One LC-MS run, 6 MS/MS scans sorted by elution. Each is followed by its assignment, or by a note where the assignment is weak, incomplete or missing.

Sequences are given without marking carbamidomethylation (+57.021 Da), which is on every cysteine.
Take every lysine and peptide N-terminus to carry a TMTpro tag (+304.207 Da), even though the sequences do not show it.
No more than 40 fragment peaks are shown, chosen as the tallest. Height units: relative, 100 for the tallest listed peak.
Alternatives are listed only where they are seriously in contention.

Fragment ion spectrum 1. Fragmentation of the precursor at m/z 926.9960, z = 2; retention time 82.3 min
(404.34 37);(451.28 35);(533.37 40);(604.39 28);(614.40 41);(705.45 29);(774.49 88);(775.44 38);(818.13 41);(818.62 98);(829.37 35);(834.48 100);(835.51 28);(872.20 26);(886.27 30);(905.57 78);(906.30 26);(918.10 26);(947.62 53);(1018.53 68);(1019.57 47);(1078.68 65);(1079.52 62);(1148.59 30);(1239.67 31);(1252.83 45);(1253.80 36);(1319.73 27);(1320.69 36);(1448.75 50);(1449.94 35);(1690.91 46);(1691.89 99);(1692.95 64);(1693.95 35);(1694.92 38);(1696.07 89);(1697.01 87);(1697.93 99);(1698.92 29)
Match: VEATEIMCYK as its M+1 isotope - 99%
Fragment annotation:
y1	451.28
y2	614.40
y3	774.49
y4	905.57
y5	1018.53
y8	1319.73
y9	1448.75
b1	404.34
b2	533.37
b3	604.39
b4	705.45
b5	834.48
b6	947.62
b7	1078.68
y3 isotope	775.44
b5 isotope	835.51
y5 isotope	1019.57
y9 isotope	1449.94

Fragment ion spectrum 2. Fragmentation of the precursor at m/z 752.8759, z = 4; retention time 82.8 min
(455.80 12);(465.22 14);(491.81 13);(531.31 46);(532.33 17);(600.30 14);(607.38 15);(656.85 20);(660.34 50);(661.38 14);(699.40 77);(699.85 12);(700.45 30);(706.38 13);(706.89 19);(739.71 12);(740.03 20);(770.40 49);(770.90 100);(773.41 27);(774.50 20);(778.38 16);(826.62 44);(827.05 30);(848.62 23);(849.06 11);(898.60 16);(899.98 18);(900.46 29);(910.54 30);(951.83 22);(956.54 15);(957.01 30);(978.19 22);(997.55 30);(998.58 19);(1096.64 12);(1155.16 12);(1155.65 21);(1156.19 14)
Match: CPHPGEACVVSGWGLVSHIEPGTTR as its M+1 isotope - 99%
Fragment annotation:
y5	531.31
y6	660.34
y7	773.41
y8	910.54
y8²⁺	455.80
y9	997.55
y10	1096.64
y18²⁺	978.19
y22²⁺	1155.16
y22³⁺	770.40
b1	465.22
b3	699.40
b6²⁺	491.81
b8²⁺	607.38
b9²⁺	656.85
b10²⁺	706.38
b14²⁺	899.98
b15²⁺	956.54
b20³⁺	826.62
b12²⁺ or b4-H2O	778.38
y16²⁺ or y24³⁺	848.62
y5 isotope	532.33
y6 isotope	661.38
y9 isotope	998.58

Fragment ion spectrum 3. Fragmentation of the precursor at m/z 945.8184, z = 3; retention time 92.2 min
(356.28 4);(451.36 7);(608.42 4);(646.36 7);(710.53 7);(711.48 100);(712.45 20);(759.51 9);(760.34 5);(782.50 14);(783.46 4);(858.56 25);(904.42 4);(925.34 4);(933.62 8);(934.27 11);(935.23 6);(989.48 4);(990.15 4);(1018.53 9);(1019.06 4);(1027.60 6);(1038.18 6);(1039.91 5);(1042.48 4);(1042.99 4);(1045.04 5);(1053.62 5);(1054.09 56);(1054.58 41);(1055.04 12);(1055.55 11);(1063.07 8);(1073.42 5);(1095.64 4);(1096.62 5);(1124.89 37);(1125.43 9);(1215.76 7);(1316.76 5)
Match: GQGVLVGNWTGDYQ(+0.98)DGTAPYK - 90%
Fragment annotation:
y1	451.36
y3	711.48
y3²⁺	356.28
y4	782.50
y13²⁺	904.42
y15²⁺	989.48
y17²⁺	1095.64
b4	646.36
b5	759.51
b6	858.56
b9	1215.76
b10	1316.76
b17²⁺	1027.60
b18²⁺	1063.07
b17-H2O²⁺	1018.53
b18-H2O²⁺	1054.09
y3 isotope	712.45
y4 isotope	783.46

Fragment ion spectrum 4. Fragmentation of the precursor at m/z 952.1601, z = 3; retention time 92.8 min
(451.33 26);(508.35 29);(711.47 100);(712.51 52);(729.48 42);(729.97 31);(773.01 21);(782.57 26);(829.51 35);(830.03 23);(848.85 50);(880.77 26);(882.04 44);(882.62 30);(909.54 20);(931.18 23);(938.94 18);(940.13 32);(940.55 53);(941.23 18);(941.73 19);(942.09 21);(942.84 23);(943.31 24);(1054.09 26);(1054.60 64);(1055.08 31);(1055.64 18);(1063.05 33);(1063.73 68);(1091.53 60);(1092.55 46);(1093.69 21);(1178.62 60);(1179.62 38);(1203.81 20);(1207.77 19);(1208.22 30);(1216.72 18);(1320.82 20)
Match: EIVMTQSPATLSLSPGETATISCR as its M+1 isotope - 30%; alternatively EIVMTQSPATLSLSPGETATLSCR as its M+1 isotope - 30%
The I/L forms fit the peaks equally well.
Fragment annotation for the leading candidate:
y10	1091.53
y11	1178.62
y17²⁺	880.77
b14²⁺	882.04
b21²⁺	1216.72
b12-H2O²⁺	773.01
b13-H2O²⁺	829.51
b21-H2O²⁺	1207.77
y10 isotope	1092.55
y11 isotope	1179.62

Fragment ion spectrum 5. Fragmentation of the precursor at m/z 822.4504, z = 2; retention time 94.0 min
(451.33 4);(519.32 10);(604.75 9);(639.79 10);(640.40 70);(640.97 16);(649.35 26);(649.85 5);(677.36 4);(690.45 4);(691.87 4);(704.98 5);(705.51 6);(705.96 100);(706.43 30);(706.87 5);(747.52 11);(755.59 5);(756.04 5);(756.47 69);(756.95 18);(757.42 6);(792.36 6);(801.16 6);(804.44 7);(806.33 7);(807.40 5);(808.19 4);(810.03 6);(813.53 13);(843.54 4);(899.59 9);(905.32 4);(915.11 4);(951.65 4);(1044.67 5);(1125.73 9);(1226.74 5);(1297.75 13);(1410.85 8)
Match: YLGPQYVTAITN - 85%
Fragment annotation:
y5	519.32
b7	1125.73
b8	1226.74
b9	1297.75
b10	1410.85
precursor-H2O²⁺	813.53

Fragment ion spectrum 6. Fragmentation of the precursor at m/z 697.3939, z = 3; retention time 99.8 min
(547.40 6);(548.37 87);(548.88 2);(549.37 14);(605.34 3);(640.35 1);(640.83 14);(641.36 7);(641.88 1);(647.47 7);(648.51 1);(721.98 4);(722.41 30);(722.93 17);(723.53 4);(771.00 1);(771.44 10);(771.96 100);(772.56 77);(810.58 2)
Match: FSALELDEAYVPK - 90%
Fragment annotation:
y2	548.37
y3	647.47
b8²⁺	605.34
b9²⁺	640.83
b10²⁺	722.41
b11²⁺	771.96
y3 isotope	648.51

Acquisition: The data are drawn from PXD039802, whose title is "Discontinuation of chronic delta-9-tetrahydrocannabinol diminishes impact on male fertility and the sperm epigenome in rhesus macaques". The sample analysed here came from Macaca mulatta. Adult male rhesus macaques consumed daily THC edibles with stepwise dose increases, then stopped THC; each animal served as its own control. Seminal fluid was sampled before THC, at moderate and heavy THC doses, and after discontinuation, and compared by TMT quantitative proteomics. Digestion protease: trypsin. The experiment used Orbitrap Fusion as its mass spectrometer. Expect fragment mass errors of up to 0.5 m/z.